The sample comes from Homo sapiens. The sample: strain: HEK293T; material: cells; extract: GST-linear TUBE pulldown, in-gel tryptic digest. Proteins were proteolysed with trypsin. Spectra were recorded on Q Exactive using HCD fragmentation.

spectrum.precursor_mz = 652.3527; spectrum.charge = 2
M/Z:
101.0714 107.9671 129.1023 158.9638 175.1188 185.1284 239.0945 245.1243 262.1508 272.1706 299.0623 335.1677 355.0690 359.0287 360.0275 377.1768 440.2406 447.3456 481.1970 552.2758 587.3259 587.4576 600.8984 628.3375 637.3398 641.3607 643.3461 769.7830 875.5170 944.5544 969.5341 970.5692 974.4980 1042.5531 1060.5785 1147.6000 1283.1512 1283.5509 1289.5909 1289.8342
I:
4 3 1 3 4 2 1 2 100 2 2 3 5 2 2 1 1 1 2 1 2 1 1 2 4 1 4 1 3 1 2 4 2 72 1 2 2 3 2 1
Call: no reliable match
Measured neutral mass: 1302.691 Da